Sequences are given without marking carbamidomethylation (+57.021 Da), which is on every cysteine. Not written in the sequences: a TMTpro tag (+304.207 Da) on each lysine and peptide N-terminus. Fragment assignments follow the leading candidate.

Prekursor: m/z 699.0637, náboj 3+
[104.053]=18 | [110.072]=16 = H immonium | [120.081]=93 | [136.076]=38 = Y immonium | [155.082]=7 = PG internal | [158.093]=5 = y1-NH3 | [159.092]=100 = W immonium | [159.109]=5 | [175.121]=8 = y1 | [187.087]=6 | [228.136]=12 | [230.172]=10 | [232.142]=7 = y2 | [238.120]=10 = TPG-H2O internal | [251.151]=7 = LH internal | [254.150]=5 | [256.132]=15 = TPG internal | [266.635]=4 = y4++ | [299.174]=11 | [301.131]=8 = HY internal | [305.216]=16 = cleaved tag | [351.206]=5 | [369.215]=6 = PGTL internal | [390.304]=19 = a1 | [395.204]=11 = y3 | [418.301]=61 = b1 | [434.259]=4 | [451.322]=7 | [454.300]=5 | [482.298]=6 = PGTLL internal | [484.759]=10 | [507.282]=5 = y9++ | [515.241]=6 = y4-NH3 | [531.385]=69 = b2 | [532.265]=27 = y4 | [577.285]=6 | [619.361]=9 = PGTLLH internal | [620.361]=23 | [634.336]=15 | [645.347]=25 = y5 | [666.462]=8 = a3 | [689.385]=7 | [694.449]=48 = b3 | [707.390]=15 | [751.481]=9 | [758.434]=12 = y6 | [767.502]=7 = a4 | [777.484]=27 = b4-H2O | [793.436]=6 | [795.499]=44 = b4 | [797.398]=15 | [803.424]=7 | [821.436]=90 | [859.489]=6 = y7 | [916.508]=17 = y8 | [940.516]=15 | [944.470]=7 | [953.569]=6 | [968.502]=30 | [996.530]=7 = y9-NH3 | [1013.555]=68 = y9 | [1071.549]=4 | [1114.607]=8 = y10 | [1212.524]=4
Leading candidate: ILYTWTPGTLLHYGR (confidence 99%)
Modified residues: only the fixed ones
Molecular formula: C94[13C]7H152N22[15N]2O24
Calculated monoisotopic mass: 2094.1587 Da
Intensity explained: 62%
Source protein: Synaptojanin-1 (Synj1, Q8CHC4)
Order not shown by the fragments: none

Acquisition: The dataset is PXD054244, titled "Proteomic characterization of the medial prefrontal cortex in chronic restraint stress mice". Sample source (organism): Mus musculus. Recorded for this sample: material: medial prefrontal cortex. Protease used: trypsin. The peptides were measured on Orbitrap Fusion Lumos.